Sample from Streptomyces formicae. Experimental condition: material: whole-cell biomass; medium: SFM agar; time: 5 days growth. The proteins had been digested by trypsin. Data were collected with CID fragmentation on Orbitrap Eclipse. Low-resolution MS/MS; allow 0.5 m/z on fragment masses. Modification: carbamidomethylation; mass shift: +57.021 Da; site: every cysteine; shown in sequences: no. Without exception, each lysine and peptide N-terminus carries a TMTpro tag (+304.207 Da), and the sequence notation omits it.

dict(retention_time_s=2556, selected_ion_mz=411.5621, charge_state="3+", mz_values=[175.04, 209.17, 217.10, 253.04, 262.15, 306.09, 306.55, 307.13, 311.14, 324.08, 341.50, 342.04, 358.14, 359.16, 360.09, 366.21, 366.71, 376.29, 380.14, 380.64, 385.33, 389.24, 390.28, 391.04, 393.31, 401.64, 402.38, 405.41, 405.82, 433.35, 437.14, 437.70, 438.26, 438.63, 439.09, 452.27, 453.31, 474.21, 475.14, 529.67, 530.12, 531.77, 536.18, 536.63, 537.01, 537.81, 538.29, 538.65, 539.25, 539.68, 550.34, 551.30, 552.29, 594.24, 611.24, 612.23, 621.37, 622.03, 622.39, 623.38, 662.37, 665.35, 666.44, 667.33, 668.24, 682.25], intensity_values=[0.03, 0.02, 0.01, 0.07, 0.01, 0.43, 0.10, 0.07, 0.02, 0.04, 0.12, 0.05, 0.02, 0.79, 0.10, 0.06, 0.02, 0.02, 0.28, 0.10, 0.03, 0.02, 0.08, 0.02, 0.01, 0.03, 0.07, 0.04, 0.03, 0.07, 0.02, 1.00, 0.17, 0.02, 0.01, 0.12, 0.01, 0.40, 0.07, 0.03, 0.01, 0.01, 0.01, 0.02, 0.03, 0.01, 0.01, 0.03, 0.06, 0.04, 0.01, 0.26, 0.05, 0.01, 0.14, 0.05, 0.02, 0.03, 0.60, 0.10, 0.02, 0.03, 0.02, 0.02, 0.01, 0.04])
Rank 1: FVAHDPSR
Certainty: very high, 99%
PTMs: only the fixed ones
Intensity explained: 73%
Cleavages seen: 6 of 7
Taxon: Streptomyces formicae
Residues whose order the peaks leave open: P6-S7
Ion assignments: 437.70 = b5++, 359.16 = y3, 622.39 = b3, 306.09 = y5++, 474.21 = y4, 380.14 = b4++, 551.30 = b2, 611.24 = y5, 452.27 = b1, 341.50 = y6++, 623.38 = b3 isotope, 360.09 = y3 isotope, 475.14 = y4 isotope, 552.29 = b2 isotope, 612.23 = y5 isotope, 682.25 = y6, 175.04 = y1, 453.31 = b1 isotope